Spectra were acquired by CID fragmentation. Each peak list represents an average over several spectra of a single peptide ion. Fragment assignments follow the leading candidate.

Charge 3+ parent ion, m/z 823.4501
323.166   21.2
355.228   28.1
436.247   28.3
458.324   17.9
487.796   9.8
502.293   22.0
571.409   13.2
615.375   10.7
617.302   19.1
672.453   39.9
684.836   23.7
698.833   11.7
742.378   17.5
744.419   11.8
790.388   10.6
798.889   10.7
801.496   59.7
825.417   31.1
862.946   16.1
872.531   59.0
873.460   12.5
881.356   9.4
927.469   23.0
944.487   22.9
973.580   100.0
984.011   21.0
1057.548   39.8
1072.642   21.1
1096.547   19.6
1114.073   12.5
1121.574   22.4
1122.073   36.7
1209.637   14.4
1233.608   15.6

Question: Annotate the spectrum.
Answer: {"458.324": "y4", "571.409": "y5", "672.453": "y6", "801.496": "y7", "872.531": "y8", "973.580": "y9", "1072.642": "y10", "862.946": "y15++", "927.469": "y16++", "984.011": "y17++", "1057.548": "y18++", "1121.574": "y19++", "355.228": "b3", "502.293": "b4", "615.375": "b5", "744.419": "b6", "1233.608": "b10", "617.302": "b10++", "698.833": "b11++", "798.889": "b13++", "1122.073": "y19++ iso1"}

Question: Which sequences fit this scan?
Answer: {"LLQFLEMDKDYVTAETLVLVK": 0.99}